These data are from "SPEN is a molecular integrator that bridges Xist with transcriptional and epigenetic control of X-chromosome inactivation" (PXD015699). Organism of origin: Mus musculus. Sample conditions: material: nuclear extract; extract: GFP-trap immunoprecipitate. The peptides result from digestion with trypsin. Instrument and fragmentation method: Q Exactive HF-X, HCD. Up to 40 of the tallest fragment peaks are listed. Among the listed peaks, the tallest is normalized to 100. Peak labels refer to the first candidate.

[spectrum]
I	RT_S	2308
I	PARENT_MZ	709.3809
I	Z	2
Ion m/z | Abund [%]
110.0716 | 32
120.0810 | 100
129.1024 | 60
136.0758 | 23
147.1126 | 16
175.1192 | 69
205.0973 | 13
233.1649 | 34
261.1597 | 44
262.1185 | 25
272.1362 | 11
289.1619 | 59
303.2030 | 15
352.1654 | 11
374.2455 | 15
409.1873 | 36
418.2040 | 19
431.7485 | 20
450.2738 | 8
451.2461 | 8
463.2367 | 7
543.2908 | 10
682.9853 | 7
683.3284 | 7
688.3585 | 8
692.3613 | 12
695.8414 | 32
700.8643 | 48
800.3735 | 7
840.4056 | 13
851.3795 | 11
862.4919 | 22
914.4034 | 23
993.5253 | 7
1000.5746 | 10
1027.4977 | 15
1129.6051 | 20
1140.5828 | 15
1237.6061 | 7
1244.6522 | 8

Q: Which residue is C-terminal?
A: Arginine, written R.

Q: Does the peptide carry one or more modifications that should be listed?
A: No, none to report.

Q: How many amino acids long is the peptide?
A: A total of 11 residues.

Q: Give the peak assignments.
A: y1 +R (175.1192), y2 +N (289.1619), y3 +E (418.2040), b2 +FL (261.1597), b3 +L (374.2455), b9 (1129.6051), y2-NH3 (272.1362), y6-NH3 (800.3735), y7-NH3 (914.4034), y8-NH3 (1027.4977), y9-NH3 (1140.5828), a2 (233.1649), parent-NH3^2 (700.8643), immonium F (120.0810)

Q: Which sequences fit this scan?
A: FLLINRNEENR (prob. 0.99)

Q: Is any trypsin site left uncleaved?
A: missed=1; after R6.

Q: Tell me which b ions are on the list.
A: b2, b3 and b9.